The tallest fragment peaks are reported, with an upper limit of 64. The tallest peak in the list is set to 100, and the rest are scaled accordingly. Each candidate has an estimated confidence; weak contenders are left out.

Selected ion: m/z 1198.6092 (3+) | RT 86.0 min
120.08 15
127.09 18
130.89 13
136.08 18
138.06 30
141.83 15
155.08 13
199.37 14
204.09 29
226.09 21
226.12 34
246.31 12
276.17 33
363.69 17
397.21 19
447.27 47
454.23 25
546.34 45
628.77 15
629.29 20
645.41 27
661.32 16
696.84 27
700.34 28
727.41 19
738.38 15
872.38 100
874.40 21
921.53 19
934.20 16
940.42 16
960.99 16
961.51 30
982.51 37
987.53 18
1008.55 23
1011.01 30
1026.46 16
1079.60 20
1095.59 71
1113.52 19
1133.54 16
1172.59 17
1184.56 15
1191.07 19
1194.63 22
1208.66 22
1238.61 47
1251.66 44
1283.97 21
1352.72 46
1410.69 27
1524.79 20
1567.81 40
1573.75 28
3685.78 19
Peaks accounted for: 276.17 = y2 +TR, 447.27 = y3 +K(+43.01), 546.34 = y4 +V, 645.41 = y5 +V, 921.53 = y7 +EF, 1008.55 = y8 +S, 1095.59 = y9 +S, 1194.63 = y10 +V, 1251.66 = y11 +G, 1352.72 = y12 +T, 1567.81 = y15 +GGT, 982.51 = y19^2, 1011.01 = y20^2 +G, 629.29 = b6, 700.34 = b7 +A, 872.38 = b9 +GD, 1026.46 = b11 +PG, 1238.61 = b13 +LV, 1410.69 = b15 +TA, 1573.75 = b16 +Y, 127.09 = int PG-CO, 155.08 = int PG, 397.21 = int PGLE, 454.23 = int PGLEG, 120.08 = F immonium, 136.08 = Y immonium
Leading candidate: VGEQSQAGDPGLVTAYGPGLEGGTTGVSSEFVVK(+43.01)TR
Certainty: 90%
Mods: carbamylation on K34
Matched intensity: 60%
Measured neutral mass: 3592.806 Da
Order not fixed by the main ion series: V1-Q6, G8-D9, P10-G11, L12-V13, T14-A15, P18-E21, G22-T24, E30-F31, T35-R36

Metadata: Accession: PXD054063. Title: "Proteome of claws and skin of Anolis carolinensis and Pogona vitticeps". Species in the dataset: Anolis carolinensis and Pogona vitticeps. Enzyme used for proteolysis: trypsin. Fragment spectra were generated by HCD and measured on Orbitrap Exploris 480.